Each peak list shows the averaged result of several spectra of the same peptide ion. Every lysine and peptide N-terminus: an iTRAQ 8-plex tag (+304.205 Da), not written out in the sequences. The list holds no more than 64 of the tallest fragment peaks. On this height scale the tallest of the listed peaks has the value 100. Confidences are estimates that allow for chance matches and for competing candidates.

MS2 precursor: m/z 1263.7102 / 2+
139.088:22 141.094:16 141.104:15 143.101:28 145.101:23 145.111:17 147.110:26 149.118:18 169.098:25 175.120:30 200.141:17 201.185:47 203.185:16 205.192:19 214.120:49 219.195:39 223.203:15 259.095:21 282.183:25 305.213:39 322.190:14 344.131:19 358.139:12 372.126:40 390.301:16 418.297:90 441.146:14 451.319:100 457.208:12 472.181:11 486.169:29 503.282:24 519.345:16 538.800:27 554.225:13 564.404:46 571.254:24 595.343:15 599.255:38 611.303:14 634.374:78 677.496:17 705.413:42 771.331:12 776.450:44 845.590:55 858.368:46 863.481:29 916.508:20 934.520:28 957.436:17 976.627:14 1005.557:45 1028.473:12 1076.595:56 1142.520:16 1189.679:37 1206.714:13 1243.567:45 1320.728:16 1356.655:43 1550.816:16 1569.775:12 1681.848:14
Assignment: ITDAASAAALMTEMPAIIK
ID confidence: near certain
Calculated monoisotopic mass: 2525.4058 Da; Intensity explained: 53%; Bonds covered: 16 of 18; From protein: Protein YffB (yffB, P24178); Protein positions: 73-91; Protein's organism: Escherichia coli; Residues whose order the peaks leave open: T12-E13, P15-A16
Annotated peaks: y1 +K at 451.32, y2 +I at 564.40, y3 +I at 677.50, y5 +PA at 845.59, y6 +M at 976.63, y8 +TE at 1206.71, b1 +I at 418.30, b2 +T at 519.35, b3 +D at 634.37, b4 +A at 705.41, b5 +A at 776.45, b6 +S at 863.48, b7 +A at 934.52, b8 +A at 1005.56, b9 +A at 1076.60, b10 +L at 1189.68, b11 +M at 1320.73, b13 +TE at 1550.82, b14 +M at 1681.85, b7-H2O at 916.51, a1 at 390.30, PA-CO internal at 141.10, PA internal at 169.10, AAA internal at 214.12, PAI internal at 282.18, EMP internal at 358.14, tag ion at 305.21

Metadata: The sample was sourced from Escherichia coli. The experiment used HCD for fragmentation.